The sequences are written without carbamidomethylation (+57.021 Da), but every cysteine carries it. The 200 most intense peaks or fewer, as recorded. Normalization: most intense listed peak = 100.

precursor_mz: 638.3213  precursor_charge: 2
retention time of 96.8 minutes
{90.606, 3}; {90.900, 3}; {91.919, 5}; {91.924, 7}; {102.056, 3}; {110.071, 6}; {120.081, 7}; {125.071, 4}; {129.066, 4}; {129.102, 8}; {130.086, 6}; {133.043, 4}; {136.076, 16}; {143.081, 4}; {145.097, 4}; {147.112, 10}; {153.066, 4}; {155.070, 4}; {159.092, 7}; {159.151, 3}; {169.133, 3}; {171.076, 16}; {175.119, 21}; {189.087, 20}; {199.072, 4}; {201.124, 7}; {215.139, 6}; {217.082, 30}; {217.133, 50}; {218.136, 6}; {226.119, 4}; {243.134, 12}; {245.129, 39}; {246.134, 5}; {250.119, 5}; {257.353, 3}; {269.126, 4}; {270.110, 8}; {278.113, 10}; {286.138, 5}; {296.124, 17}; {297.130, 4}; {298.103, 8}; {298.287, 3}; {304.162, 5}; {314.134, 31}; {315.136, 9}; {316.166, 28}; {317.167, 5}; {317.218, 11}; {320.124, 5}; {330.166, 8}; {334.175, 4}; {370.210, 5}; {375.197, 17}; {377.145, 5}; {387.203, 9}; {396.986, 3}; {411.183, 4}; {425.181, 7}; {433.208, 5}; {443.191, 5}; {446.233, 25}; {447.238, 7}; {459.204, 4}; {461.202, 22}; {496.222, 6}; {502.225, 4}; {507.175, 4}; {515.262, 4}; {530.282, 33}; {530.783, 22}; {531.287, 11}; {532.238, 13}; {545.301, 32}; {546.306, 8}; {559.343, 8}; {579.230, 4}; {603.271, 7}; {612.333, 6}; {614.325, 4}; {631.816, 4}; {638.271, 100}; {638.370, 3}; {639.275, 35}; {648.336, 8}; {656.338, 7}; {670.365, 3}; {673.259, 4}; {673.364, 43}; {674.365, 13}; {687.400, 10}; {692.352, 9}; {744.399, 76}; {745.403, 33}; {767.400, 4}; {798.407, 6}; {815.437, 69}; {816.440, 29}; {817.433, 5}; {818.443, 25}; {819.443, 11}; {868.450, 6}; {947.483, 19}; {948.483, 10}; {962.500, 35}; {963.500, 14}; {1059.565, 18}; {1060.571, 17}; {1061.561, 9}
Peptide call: (+27.99)-STPFAAQVAAER (leaning)
Precursor neutral mass: 1274.628 Da
Identified fragments:
mz,ion
102.056,E immonium
120.081,F immonium
143.081,internal AA
175.119,y_1
189.087,a_2
199.072,b_2-H2O
217.082,b_2
217.133,internal PF-CO
218.136,internal PF-CO+i
245.129,internal PF
246.134,internal PF+i
286.138,a_3
296.124,b_3-H2O
297.130,b_3-H2O+i
304.162,y_2
314.134,b_3
315.136,b_3+i
316.166,internal PFA
317.167,internal PFA+i
370.210,internal AAQV
375.197,y_3
387.203,internal PFAA
433.208,a_4
443.191,b_4-H2O
446.233,y_4
447.238,y_4+i
461.202,b_4
515.262,internal PFAAQ
530.282,y_10²⁺
530.783,y_10²⁺+i
531.287,y_10²⁺+2i
532.238,b_5
545.301,y_5
546.306,y_5+i
603.271,b_6
614.325,internal PFAAQV
656.338,y_6-NH3
673.364,y_6
674.365,y_6+i
744.399,y_7
745.403,y_7+i
798.407,y_8-NH3
815.437,y_8
816.440,y_8+i
962.500,y_9
963.500,y_9+i
1059.565,y_10
1060.571,y_10+i

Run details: Digestion protease: trypsin. MS2 spectra: HCD, acquired on Q Exactive.